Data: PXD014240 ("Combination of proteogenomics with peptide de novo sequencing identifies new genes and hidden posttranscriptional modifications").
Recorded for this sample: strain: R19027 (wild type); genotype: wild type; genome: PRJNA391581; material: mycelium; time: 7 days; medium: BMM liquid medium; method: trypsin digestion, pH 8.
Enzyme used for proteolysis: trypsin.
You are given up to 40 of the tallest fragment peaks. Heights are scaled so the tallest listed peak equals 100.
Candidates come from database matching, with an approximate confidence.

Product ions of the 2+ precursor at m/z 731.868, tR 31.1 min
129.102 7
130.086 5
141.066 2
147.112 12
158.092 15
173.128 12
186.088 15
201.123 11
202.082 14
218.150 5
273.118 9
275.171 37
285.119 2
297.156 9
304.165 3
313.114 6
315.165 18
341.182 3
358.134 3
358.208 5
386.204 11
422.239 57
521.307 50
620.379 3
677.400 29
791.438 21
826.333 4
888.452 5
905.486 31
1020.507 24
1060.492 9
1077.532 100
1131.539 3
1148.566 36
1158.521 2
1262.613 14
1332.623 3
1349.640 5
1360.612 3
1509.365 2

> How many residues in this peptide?
The peptide has 15 residues.

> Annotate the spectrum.
y1 +K (147.112); y2 +A (218.150); y3 +G (275.171); y4 +F (422.239); y5 +V (521.307); y6 +V (620.379); y7 +G (677.400); y8 +N (791.438); y9 +N (905.486); y10 +D (1020.507); y11 +G (1077.532); y12 +A (1148.566); y13 +N (1262.613); y14 +S (1349.640); b2 +LS (201.123); b3 +N (315.165); b4 +A (386.204); y1-H2O (129.102); y1-NH3 (130.086); y9-NH3 (888.452); y11-NH3 (1060.492); y12-NH3 (1131.539); y14-NH3 (1332.623); b3-H2O (297.156); b9-NH3 (826.333); a2 (173.128); a4 (358.208); NA-CO internal (158.092); NA internal (186.088); SN internal (202.082); SNA internal (273.118); VFG internal (304.165); NAGD internal (358.134)

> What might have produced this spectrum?
LSNAGDNNGVVFGAK
Estimated confidence: almost certain

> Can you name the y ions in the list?
y1, y2, y3, y4, y5, y6, y7, y8, y9, y10, y11, y12, y13 and y14.